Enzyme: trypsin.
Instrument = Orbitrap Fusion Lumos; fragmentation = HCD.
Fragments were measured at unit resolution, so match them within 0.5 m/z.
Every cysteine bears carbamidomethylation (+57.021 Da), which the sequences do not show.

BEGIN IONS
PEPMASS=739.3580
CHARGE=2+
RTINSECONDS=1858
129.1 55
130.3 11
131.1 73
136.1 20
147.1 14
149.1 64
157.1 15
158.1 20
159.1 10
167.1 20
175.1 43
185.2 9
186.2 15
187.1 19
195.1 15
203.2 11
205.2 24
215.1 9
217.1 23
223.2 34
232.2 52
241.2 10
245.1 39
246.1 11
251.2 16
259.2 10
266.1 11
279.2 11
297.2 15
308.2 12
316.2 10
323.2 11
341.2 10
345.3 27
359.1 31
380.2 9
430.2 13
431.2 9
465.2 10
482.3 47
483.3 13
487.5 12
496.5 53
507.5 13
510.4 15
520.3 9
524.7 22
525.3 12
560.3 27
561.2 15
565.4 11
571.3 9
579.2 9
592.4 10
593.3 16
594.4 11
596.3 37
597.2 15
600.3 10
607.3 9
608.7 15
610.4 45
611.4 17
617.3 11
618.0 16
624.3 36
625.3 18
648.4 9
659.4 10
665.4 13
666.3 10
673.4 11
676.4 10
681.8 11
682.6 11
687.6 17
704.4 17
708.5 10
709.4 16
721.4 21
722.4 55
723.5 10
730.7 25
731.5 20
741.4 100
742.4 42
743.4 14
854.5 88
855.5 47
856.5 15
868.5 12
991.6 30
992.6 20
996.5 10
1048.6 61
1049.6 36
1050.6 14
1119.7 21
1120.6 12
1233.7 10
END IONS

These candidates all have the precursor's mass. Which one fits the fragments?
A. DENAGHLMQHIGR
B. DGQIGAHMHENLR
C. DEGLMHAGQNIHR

A, DENAGHLMQHIGR. Per candidate, the matched b and y ions number 23 for A, 2 for B and 5 for C.

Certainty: almost certain, 99%
What each peak is: y1-H2O (157.1) | y1-NH3 (158.1) | y1 (175.1) | y2-NH3 (215.1) | a2 (217.1) | y2 (232.2) | b2 (245.1) | b3-H2O (341.2) | y3 (345.3) | b3 (359.1) | b4 (430.2) | y4 (482.3) | y4 13C (483.3) | y8²⁺ (496.5) | y10²⁺ (560.3) | y5-H2O (592.4) | y5-NH3 (593.3) | b6-NH3 (607.3) | y5 (610.4) | y5 13C (611.4) | y11²⁺ (617.3) | b6 (624.3) | b6 13C (625.3) | y6 (741.4) | y6 13C (742.4) | y7 (854.5) | y7 13C (855.5) | b8 (868.5) | y8 (991.6) | y8 13C (992.6) | b9 (996.5) | y9 (1048.6) | y9 13C (1049.6) | y10 (1119.7) | y10 13C (1120.6) | y11 (1233.7)